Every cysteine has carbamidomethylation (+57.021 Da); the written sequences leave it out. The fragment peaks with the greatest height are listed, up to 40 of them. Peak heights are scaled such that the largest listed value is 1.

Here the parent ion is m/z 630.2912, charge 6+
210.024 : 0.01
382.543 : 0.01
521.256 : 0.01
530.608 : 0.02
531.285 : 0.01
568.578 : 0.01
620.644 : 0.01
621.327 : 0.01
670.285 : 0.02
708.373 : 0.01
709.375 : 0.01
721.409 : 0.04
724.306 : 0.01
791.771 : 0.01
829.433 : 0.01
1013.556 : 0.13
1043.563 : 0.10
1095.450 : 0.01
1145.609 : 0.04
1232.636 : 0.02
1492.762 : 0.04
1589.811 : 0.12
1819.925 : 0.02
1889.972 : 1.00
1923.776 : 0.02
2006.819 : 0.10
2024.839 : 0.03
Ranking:
- SSEPVREDSSGM[+15.9949]HHENQTYPPYSPQAQPQAIHR - 60%
Observed mass: 3775.704 Da
Ions assigned:
210.024 : 0.01 "unknown"
382.543 : 0.01 "y10+++"
521.256 : 0.01 "unknown"
530.608 : 0.02 "y14+++"
531.285 : 0.01 "unknown"
568.578 : 0.01 "unknown"
620.644 : 0.01 "unknown"
621.327 : 0.01 "unknown"
670.285 : 0.02 "unknown"
708.373 : 0.01 "unknown"
709.375 : 0.01 "unknown"
721.409 : 0.04 "y6"
724.306 : 0.01 "unknown"
791.771 : 0.01 "unknown"
829.433 : 0.01 "unknown"
1013.556 : 0.13 "unknown"
1043.563 : 0.10 "unknown"
1095.450 : 0.01 "unknown"
1145.609 : 0.04 "y10"
1232.636 : 0.02 "y11"
1492.762 : 0.04 "y13"
1589.811 : 0.12 "y14"
1819.925 : 0.02 "unknown"
1889.972 : 1.00 "unknown"
1923.776 : 0.02 "b17"
2006.819 : 0.10 "b18-H2O"
2024.839 : 0.03 "b18"

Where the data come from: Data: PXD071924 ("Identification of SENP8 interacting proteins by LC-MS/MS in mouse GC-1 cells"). The biological material was derived from Mus musculus. The study asks which proteins interact with the deneddylase SENP8 in the mouse spermatogonial cell line GC-1. Flag-tagged SENP8 was overexpressed and pulled down with anti-Flag beads, and the pull-down was compared with a negative control pull-down by label-free LC-MS/MS. Recorded for this sample: strain: GC-1 spermatogonial cell line; material: cell lysate; extract: anti-Flag immunoprecipitation, in-gel digest. Protease for the digest: trypsin. Instrument = Orbitrap Fusion Lumos. These are deconvoluted peaks, so an ion of higher charge, the precursor included, can appear at its 1+ m/z.